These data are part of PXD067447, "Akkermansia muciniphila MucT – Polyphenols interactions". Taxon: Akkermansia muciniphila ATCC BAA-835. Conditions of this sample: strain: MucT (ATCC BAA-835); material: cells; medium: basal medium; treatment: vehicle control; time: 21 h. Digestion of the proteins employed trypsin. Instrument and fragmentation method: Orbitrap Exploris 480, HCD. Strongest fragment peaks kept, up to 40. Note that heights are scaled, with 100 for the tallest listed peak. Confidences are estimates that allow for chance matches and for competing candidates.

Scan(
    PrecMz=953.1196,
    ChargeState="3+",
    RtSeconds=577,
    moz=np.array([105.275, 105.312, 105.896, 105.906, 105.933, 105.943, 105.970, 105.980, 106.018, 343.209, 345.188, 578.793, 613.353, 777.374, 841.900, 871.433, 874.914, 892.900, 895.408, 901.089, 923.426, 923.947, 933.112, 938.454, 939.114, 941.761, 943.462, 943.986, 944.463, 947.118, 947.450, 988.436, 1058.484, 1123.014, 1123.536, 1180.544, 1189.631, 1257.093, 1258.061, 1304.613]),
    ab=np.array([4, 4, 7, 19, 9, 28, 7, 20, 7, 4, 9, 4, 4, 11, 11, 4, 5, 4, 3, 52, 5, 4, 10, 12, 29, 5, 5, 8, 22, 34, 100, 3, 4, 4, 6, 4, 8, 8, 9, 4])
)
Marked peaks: 343.209: y3 +PAR; 613.353: y5 +NR; 871.433: y7 +EE; 578.793: y9++ +RE; 777.374: y13++; 841.900: y14++ +E; 923.426: y15++ +Y; 1257.093: y21++; 345.188: b3 +TSR; 1304.613: b11; 1058.484: b18++; 1123.014: b19++ +E; 947.118: precursor-H2O+++; 947.450: precursor-NH3+++
Top candidate: TSRPSPKEEYEGNPEREEENRPAR
Est. probability: 0.90
Modifications: none; Mass error: -0.6 ppm; Bond coverage: 9 of 23; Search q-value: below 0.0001; Protein: peptidoglycan glycosyltransferase (Amuc_0177, B2ULX7); Protein positions: 80-103; Organism: Akkermansia muciniphila; Neutral mass: 2856.337 Da